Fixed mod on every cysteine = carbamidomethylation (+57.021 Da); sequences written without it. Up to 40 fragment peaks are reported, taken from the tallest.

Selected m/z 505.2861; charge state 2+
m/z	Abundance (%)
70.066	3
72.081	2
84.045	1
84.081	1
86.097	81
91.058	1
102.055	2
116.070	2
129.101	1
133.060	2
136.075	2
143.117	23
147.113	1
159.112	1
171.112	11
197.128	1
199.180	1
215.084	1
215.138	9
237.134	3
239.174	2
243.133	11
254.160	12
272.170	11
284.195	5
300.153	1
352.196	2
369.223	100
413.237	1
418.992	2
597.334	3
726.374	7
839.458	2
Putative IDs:
#1 GLIELDPRP (very high, 99%)
Elemental formula: C45H76N12O14
Mass error: -2.7 ppm
Bonds covered: 6 of 8
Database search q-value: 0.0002
Protein match: Transcriptional regulatory protein LiaR (liaR, A0A0K2G7I0)
Protein positions: 215-223
Taxon: Nitrospira moscoviensis
Precursor neutral mass: 1008.558 Da
Peak identities:
y3: 369.223
imm L/I: 86.097
a2: 143.117
y2-H2O: 254.160
internal IE: 243.133
y2: 272.170
b2: 171.112
internal IE-CO: 215.138
y6: 726.374
b3: 284.195
y5: 597.334
imm P: 70.066
y3-NH3: 352.196
y7: 839.458
imm E: 102.055
y1: 116.070
b4: 413.237
imm E-H2O: 84.045

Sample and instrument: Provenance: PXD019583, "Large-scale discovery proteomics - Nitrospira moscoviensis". Organism: Nitrospira moscoviensis. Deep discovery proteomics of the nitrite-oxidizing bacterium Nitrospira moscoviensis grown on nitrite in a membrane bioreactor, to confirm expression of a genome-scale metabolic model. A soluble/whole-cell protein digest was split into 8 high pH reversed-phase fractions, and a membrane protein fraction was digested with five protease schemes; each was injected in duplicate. Sample details: run type: fraction series; strain: M-1; genome: NZ_CP011801.1; material: cells; medium: NOB mineral salts medium with nitrite; setting: membrane bioreactor, steady state; extract: soluble protein fraction, high pH reversed-phase fractionated; fraction: high pH fraction 3. Digestion of the proteins employed trypsin. The mass spectrometer used for acquisition was Q Exactive.